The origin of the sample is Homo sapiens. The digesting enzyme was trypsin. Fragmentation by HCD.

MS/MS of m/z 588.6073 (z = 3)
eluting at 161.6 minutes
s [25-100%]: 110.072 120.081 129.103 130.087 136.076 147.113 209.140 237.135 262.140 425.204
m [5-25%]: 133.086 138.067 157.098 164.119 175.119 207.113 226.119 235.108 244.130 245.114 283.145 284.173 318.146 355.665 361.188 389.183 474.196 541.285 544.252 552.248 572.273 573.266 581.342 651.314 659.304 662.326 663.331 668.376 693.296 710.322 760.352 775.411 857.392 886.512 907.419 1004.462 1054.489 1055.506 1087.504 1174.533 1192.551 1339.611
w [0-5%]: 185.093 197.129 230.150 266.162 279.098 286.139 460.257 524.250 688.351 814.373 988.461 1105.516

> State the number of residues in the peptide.
Residues: 14.

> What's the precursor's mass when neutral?
Taking the proton mass 1.00728 off the m/z and then multiplying by 3 gives 1762.800 Da.

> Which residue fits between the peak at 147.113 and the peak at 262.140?
Difference 115.027, in line with aspartate (D) (residue mass 115.027).

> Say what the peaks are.
- 110.07: H immonium
- 120.08: F immonium
- 129.10: y1-H2O
- 130.09: y1-NH3
- 136.08: Y immonium
- 147.11: y1
- 207.11: internal SF-CO
- 209.14: a2
- 235.11: internal SF
- 237.14: b2
- 244.13: y2-H2O
- 245.11: y2-NH3
- 262.14: y2
- 279.10: internal YD
- 355.67: b6^2
- 425.20: y3
- 474.20: internal DRSD
- 544.25: b9-H2O^2
- 572.27: y4
- 659.30: y5
- 693.30: b6-NH3
- 710.32: b6
- 760.35: y6
- 857.39: b7
- 907.42: y7
- 1004.46: b8
- 1054.49: y8
- 1087.50: b9-H2O
- 1105.52: b9
- 1174.53: b10-H2O
- 1192.55: b10
- 1339.61: b11

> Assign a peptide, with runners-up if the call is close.
HVDRSDFFTSFYDK [99%]

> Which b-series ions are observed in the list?
b2, b6, b7, b8, b9, b10 and b11.

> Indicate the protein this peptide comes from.
Poly(A) polymerase alpha (PAPOLA, P51003), residues 123 to 136.